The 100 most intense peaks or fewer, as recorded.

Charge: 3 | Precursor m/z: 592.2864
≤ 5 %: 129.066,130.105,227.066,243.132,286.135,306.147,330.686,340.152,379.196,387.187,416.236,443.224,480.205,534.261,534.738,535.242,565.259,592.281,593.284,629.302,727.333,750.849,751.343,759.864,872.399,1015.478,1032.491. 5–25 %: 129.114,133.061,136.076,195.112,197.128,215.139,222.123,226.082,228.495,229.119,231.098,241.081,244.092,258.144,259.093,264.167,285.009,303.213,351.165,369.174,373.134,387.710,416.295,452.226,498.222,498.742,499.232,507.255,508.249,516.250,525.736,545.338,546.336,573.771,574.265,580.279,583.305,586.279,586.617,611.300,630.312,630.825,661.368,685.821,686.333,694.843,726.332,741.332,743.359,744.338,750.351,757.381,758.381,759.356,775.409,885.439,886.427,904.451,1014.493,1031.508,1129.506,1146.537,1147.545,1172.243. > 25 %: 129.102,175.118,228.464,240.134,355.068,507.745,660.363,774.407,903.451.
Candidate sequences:
1) EKEEIDQENDELKR [99%]
Modified residues: none
Elemental formula: C72H119N21O31
Calculated monoisotopic mass: 1773.8381 Da
Mass error: -0.4 ppm
Share of listed intensity explained: 66%
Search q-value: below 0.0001
From protein: Centrosomal protein of 290 kDa (CEP290, O15078)
Protein positions: 1839-1852
Species: Homo sapiens
Peak annotations: 129.114 imm. R; 175.118 y1; 215.139 int EI-CO; 229.119 int ID; 231.098 int EE-CO; 240.134 b2-H2O; 241.081 int EE-H2O; 243.132 int EI; 244.092 int DQ; 258.144 b2; 259.093 int EE; 264.167 y4-H2O^2+; 303.213 y2; 330.686 y5^2+; 369.174 b3-H2O; 373.134 int DQE; 379.196 y6-NH3^2+; 387.187 b3; 387.710 y6^2+; 416.295 y3; 443.224 y7-H2O^2+; 452.226 y7^2+; 498.222 b4-H2O; 507.255 y8-H2O^2+; 507.745 y8-NH3^2+; 508.249 y8-NH3^2+ isotope; 545.338 y4; 546.336 y4 isotope; 565.259 y9-NH3^2+; 573.771 y9^2+; 586.279 precursor-H2O^3+; 586.617 precursor-H2O^3+ isotope; 592.281 precursor^3+; 611.300 b5-H2O; 630.312 y10^2+; 660.363 y5; 661.368 y5 isotope; 685.821 y11-H2O^2+; 726.332 b6-H2O; 727.333 b6-H2O isotope; 744.338 b6; 750.351 y12-H2O^2+; 750.849 y12-H2O^2+ isotope; 757.381 y6-NH3; 758.381 y6-NH3 isotope; 759.356 y12^2+; 759.864 y12^2+ isotope; 774.407 y6; 775.409 y6 isotope; 872.399 b7; 885.439 y7-H2O; 886.427 y7-NH3; 903.451 y7; 904.451 y7 isotope; 1014.493 y8-NH3; 1031.508 y8; 1129.506 y9-NH3; 1146.537 y9; 1147.545 y9 isotope

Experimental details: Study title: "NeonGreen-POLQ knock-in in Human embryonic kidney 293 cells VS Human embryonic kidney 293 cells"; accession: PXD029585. In terms of species, the sample is from Homo sapiens. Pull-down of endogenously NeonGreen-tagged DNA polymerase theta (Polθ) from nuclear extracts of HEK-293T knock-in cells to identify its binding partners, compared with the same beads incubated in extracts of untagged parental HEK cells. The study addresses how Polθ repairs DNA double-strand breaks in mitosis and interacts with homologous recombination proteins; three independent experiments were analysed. Conditions of this sample: strain: HEK-293T; material: nuclear extract; extract: mNeonGreen-Trap immunoprecipitation. The digestion used trypsin. Instrument: Orbitrap Exploris 480 (fragmentation by HCD).